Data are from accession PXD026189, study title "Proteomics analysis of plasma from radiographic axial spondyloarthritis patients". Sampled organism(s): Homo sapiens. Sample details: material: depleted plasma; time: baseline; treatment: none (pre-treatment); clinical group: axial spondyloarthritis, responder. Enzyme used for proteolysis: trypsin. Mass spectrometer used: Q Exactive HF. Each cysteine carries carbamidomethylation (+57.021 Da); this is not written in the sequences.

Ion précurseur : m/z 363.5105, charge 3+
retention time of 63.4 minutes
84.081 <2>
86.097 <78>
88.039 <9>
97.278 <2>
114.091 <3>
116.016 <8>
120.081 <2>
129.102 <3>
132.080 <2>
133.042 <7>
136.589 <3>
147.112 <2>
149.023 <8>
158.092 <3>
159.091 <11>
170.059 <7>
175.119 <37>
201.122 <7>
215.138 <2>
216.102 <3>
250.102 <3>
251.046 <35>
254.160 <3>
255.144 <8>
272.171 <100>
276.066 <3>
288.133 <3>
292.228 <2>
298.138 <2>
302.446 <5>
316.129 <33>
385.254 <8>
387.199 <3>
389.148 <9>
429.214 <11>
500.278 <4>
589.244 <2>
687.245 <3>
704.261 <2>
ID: WELCDIPR
Assignment confidence: high, 99%
Modified residues: only the fixed ones
Chemical formula: C48H73N13O14S
Precursor error: -2.2 ppm
From protein: Plasminogen (PLG, P00747)
Measured neutral mass: 1087.510 Da
Order not fixed by the main ion series: W1-E2
Annotated peaks: 175.119 y1 | 272.171 y2 | 136.589 y2^2 | 385.254 y3 | 500.278 y4 | 387.199 y6^2 | 316.129 b2 | 429.214 b3 | 589.244 b4 | 704.261 b5 | 158.092 y1-NH3 | 254.160 y2-H2O | 255.144 y2-NH3 | 288.133 a2 | 276.066 internal CD | 389.148 internal LCD | 86.097 Imm-L/I | 88.039 Imm-D | 133.042 Imm-C(cam) | 159.091 Imm-W